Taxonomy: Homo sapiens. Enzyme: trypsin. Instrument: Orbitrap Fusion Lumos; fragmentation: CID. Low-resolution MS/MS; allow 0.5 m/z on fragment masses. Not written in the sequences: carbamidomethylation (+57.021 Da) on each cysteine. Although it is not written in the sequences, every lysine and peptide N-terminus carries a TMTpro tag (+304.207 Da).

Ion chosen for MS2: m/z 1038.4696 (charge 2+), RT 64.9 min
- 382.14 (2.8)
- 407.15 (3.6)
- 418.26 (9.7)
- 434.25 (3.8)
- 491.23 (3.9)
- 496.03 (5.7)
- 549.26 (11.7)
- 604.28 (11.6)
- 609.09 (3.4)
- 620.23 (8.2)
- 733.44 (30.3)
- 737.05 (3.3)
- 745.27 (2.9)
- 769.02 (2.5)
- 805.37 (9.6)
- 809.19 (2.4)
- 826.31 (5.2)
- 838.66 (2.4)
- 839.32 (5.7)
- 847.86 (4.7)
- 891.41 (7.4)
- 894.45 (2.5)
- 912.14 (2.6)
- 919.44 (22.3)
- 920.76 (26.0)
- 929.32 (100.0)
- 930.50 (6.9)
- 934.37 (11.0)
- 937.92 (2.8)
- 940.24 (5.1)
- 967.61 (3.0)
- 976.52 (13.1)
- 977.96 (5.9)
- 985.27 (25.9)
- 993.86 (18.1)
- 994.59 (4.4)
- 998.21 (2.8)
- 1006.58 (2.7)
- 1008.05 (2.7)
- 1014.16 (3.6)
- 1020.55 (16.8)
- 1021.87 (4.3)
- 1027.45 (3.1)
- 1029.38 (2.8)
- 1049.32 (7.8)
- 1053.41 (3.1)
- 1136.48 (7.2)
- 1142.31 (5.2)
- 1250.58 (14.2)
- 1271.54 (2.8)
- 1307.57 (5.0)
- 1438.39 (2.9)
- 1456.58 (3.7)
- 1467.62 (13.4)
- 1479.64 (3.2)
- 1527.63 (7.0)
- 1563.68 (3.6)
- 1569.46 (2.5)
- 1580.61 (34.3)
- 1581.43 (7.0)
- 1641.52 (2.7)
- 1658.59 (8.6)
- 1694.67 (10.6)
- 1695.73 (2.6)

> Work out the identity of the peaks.
382.14 -> y3 +YEA, 496.03 -> y4 +N, 609.09 -> y5 +I, 826.31 -> y7 +GC, 940.24 -> y8 +N, 1027.45 -> y9 +S, 1142.31 -> y10 +D, 1271.54 -> y11 +E, 1456.58 -> y13 +GQ, 1527.63 -> y14 +A, 1658.59 -> y15 +M, 418.26 -> b1 +L, 549.26 -> b2 +M, 620.23 -> b3 +A, 805.37 -> b5 +GQ, 934.37 -> b6 +E, 1049.32 -> b7 +D, 1136.48 -> b8 +S, 1250.58 -> b9 +N, 1307.57 -> b10 +G, 1467.62 -> b11 +C, 1580.61 -> b12 +I, 1694.67 -> b13 +N, 809.19 -> y7-NH3, 1438.39 -> y13-H2O, 1641.52 -> y15-NH3, 1563.68 -> b12-NH3, 1029.38 -> parent-H2O++, 1581.43 -> b12 isotope, 1695.73 -> b13 isotope

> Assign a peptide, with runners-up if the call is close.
{"LMAGQEDSNGCINYEA": "99%"}